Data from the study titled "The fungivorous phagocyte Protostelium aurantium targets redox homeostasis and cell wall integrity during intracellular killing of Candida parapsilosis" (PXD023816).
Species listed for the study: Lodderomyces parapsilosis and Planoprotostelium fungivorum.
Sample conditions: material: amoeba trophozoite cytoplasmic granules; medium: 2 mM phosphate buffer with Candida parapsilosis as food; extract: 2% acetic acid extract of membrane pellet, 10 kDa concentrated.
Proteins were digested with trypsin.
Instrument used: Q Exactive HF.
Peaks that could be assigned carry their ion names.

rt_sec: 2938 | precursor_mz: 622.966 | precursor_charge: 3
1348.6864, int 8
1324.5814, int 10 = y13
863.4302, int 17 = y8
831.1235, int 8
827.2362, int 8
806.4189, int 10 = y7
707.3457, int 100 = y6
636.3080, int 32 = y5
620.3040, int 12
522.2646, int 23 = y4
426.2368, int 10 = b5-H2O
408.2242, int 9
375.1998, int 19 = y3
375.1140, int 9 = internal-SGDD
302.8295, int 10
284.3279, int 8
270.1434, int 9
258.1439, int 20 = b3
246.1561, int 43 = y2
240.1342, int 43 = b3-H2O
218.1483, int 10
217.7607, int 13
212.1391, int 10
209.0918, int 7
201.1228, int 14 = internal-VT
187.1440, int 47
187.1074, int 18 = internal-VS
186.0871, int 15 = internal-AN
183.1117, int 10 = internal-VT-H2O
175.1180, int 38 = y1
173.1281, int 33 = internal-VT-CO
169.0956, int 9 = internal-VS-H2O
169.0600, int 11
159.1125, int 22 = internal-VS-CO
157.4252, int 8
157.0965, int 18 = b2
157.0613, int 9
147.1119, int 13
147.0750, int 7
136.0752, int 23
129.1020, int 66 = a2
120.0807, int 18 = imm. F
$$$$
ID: GVTVSVSSGDDGVANFEAR - firm
Chemical formula: C77H123N23O31
Protein: Tripeptidyl peptidase I (PROFUN_10741, A0A2P6N7X9)
Stretches of unproven order: G1-V2, V4-V6, S7-D11